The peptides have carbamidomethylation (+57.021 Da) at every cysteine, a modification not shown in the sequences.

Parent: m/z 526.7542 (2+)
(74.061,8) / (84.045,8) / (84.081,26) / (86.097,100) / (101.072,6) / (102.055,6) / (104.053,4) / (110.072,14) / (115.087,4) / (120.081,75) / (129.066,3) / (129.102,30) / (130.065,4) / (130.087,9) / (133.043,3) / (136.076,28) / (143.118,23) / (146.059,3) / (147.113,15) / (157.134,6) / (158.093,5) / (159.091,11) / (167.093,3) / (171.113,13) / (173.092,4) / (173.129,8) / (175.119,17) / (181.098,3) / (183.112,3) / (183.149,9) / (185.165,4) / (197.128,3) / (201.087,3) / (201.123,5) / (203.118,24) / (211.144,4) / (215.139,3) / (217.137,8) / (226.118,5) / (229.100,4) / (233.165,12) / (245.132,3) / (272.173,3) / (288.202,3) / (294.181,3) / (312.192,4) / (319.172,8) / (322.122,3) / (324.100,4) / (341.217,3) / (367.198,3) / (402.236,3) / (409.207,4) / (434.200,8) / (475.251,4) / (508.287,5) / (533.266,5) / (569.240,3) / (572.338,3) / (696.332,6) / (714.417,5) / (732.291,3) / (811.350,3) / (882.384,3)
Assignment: GLADYVDGSR
Reliability: 99%
Modifications: none
Calculated mass: 1051.4934 Da
Matched intensity: 35%
Protein match: Winged helix-turn-helix domain-containing protein (RRG08_058177, A0AAE0Y298)
Protein positions: 546-555
Measured neutral mass: 1051.494 Da
Fragment assignments: {"imm L/I": 86.097, "imm Y": 136.076, "a2": 143.118, "y1-NH3": 158.093, "b2": 171.113, "y1": 175.119, "y3": 319.172, "y4": 434.200, "y5": 533.266, "y6": 696.332, "y7": 811.350, "y8": 882.384}

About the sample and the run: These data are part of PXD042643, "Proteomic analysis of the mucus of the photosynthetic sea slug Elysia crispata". Sample origin: Elysia crispata. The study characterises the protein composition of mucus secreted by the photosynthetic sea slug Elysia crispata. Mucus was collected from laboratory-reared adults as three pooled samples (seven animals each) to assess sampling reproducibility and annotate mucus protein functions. The peptides result from digestion with trypsin. The instrument was Q Exactive, and the fragmentation method was HCD.